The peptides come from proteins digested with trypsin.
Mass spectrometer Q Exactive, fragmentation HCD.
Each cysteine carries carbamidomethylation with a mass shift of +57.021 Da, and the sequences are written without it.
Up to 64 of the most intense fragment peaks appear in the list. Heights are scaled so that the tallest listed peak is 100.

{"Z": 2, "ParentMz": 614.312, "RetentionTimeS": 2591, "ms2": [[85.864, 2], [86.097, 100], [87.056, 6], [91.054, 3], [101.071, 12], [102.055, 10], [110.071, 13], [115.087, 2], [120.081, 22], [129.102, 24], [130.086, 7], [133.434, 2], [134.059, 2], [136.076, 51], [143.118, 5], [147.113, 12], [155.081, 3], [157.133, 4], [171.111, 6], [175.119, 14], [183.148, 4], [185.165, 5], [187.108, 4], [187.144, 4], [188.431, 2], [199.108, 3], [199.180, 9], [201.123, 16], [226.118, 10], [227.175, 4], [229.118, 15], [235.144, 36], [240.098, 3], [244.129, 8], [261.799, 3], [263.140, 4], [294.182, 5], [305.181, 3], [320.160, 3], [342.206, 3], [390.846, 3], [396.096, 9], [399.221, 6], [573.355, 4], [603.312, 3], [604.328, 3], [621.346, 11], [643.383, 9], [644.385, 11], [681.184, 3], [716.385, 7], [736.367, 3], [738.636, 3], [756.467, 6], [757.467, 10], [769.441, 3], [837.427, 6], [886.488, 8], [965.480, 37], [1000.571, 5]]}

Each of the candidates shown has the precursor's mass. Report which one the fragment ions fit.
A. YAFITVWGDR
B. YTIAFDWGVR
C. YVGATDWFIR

Answer: C, YVGATDWFIR. A count of matched b and y ions gives 1 for A, 1 for B and 7 for C.

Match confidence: almost certain
Ion assignments:
- y1 +R, 175.119
- y4 +WFI, 621.346
- y5 +D, 736.367
- y6 +T, 837.427
- y8 +GA, 965.480
- b2 +YV, 263.140
- b3 +G, 320.160
- y4-NH3, 604.328
- a2, 235.144
- Imm-L/I, 86.097
- Imm-F, 120.081
- Imm-Y, 136.076